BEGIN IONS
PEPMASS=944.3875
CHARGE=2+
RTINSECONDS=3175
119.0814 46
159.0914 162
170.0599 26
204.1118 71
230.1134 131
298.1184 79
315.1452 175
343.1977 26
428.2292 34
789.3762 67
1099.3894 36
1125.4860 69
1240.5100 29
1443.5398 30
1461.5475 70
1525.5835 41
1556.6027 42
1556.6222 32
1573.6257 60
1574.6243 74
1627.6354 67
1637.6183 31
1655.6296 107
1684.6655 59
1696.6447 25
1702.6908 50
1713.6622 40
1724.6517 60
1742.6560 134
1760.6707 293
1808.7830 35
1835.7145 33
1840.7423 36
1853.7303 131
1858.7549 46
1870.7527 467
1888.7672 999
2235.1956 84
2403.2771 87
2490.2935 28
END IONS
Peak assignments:
789.3762  y7
1240.5100  y11
1573.6257  y14
315.1452  b2
428.2292  b3
1099.3894  b9
1525.5835  b13
1556.6027  y14-NH3
1684.6655  y15-NH3
298.1184  b2-NH3
159.0914  W immonium
1574.6243  y14 13C
ID: WQIC[Methylthio]ADAVQPSNQESK and a calcium ion in place of two protons (+37.947 Da), position not fixed by the fragments [toss-up, 40%]

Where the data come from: This one is from Acipenser baerii. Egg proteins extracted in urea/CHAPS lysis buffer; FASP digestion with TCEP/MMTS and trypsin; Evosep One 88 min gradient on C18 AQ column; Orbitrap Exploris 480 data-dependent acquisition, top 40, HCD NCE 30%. Enzymatic digestion was performed using trypsin. Tandem mass spectra were obtained on Orbitrap Exploris 480.